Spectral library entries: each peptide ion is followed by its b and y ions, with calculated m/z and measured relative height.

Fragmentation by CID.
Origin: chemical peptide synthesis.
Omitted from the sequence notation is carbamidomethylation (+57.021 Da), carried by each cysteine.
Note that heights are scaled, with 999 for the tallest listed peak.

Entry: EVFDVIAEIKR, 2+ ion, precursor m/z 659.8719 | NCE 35
mass=545.816, height=999 <y9++>
mass=729.462, height=996 <y6+>
mass=616.378, height=844 <y5+>
mass=828.530, height=304 <y7+>
mass=943.557, height=265 <y8+>
mass=545.341, height=261 <y4+>
mass=1090.625, height=256 <y9+>
mass=590.282, height=201 <b5+>
mass=491.214, height=192 <b4+>
mass=416.298, height=185 <y3+>
mass=414.769, height=161 <y7++>
mass=595.351, height=90 <y10++>
mass=303.214, height=88 <y2+>
mass=472.282, height=75 <y8++>
mass=703.366, height=70 <b6+>
mass=229.118, height=70 <b2+>
mass=903.446, height=47 <b8+>
mass=1016.530, height=38 <b9+>
mass=774.403, height=35 <b7+>
mass=1144.625, height=21 <b10+>
mass=365.235, height=14 <y6++>
mass=376.187, height=13 <b3+>
mass=308.692, height=8 <y5++>
mass=1189.694, height=1 <y10+>

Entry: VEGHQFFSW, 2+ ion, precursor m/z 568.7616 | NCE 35
mass=845.394, height=999 <b7+>
mass=932.426, height=814 <b8+>
mass=292.129, height=551 <y2+>
mass=551.257, height=360 <b5+>
mass=205.097, height=304 <y1+>
mass=698.326, height=260 <b6+>
mass=908.405, height=159 <y7+>
mass=439.198, height=129 <y3+>
mass=423.199, height=66 <b4+>
mass=423.201, height=66 <b7++>
mass=714.325, height=56 <y5+>
mass=229.118, height=53 <b2+>
mass=466.717, height=50 <b8++>
mass=519.227, height=36 <y8++>
mass=586.266, height=35 <y4+>
mass=276.132, height=20 <b5++>
mass=1037.448, height=19 <y8+>
mass=286.140, height=9 <b3+>
mass=426.195, height=8 <y6++>
mass=851.383, height=6 <y6+>
mass=212.103, height=5 <b4++>

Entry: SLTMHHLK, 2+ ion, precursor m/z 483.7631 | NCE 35
mass=410.710, height=999 <b7++>
mass=383.705, height=975 <y6++>
mass=440.247, height=846 <y7++>
mass=766.403, height=746 <y6+>
mass=820.413, height=683 <b7+>
mass=397.256, height=334 <y3+>
mass=534.315, height=306 <y4+>
mass=665.355, height=287 <y5+>
mass=260.197, height=248 <y2+>
mass=707.329, height=226 <b6+>
mass=201.123, height=225 <b2+>
mass=147.113, height=176 <y1+>
mass=302.171, height=157 <b3+>
mass=570.270, height=124 <b5+>
mass=354.168, height=66 <b6++>
mass=333.181, height=30 <y5++>
mass=879.487, height=3 <y7+>